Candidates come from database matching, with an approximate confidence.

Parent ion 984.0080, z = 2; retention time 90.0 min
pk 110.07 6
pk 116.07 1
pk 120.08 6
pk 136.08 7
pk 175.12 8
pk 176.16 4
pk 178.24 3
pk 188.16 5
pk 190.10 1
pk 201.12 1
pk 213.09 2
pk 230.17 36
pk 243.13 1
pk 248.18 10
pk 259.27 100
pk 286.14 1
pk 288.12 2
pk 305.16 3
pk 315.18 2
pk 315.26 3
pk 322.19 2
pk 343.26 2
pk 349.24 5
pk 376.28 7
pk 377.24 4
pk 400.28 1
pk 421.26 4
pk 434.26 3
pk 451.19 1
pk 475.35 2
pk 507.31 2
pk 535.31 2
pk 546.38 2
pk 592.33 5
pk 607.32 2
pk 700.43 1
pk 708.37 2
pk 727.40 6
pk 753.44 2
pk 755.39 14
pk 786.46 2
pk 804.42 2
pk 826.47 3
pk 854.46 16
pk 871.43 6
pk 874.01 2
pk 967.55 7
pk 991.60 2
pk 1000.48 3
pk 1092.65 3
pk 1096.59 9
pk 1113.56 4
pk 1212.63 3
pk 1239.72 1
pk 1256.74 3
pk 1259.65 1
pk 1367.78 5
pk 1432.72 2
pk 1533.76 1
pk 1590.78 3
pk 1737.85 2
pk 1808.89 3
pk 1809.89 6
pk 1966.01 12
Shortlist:
  (tmt)-FGTGYVIEYTGEVFR | confident
Mods: a TMT 6/10/11-plex tag on the N-terminus; Theoretical neutral mass: 1966.0039 Da; Precursor error: -1.3 ppm; Intensity explained: 47%; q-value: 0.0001; Species: Bacillus subtilis; Observed mass: 1966.001 Da; Order not fixed by the main ion series: G11-E12
Peak labels:
pk 110.07 6 = n/a
pk 116.07 1 = n/a
pk 120.08 6 = imm. F
pk 136.08 7 = imm. Y
pk 175.12 8 = y1
pk 176.16 4 = n/a
pk 178.24 3 = n/a
pk 188.16 5 = n/a
pk 190.10 1 = n/a
pk 201.12 1 = n/a
pk 213.09 2 = n/a
pk 230.17 36 = cleaved tag
pk 243.13 1 = n/a
pk 248.18 10 = n/a
pk 259.27 100 = n/a
pk 286.14 1 = internal-GEV
pk 288.12 2 = internal-TGE
pk 305.16 3 = y2-NH3
pk 315.18 2 = n/a
pk 315.26 3 = n/a
pk 322.19 2 = y2
pk 343.26 2 = n/a
pk 349.24 5 = a1
pk 376.28 7 = n/a
pk 377.24 4 = b1
pk 400.28 1 = n/a
pk 421.26 4 = y3
pk 434.26 3 = b2
pk 451.19 1 = internal-EYTG
pk 475.35 2 = n/a
pk 507.31 2 = a3
pk 535.31 2 = b3
pk 546.38 2 = n/a
pk 592.33 5 = b4
pk 607.32 2 = y5
pk 700.43 1 = n/a
pk 708.37 2 = y6
pk 727.40 6 = a5
pk 753.44 2 = n/a
pk 755.39 14 = b5
pk 786.46 2 = n/a
pk 804.42 2 = n/a
pk 826.47 3 = a6
pk 854.46 16 = b6
pk 871.43 6 = y7
pk 874.01 2 = n/a
pk 967.55 7 = b7
pk 991.60 2 = n/a
pk 1000.48 3 = y8
pk 1092.65 3 = n/a
pk 1096.59 9 = b8
pk 1113.56 4 = y9
pk 1212.63 3 = y10
pk 1239.72 1 = n/a
pk 1256.74 3 = n/a
pk 1259.65 1 = b9
pk 1367.78 5 = n/a
pk 1432.72 2 = y12
pk 1533.76 1 = y13
pk 1590.78 3 = y14
pk 1737.85 2 = n/a
pk 1808.89 3 = n/a
pk 1809.89 6 = n/a
pk 1966.01 12 = n/a

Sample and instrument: The sample is from Bacillus subtilis PY79. Conditions of this sample: strain: PY79; material: mature spores; extract: high pH reversed-phase peptide fraction; fraction: 5. Cleavage enzyme: trypsin. Instrument = Orbitrap Fusion.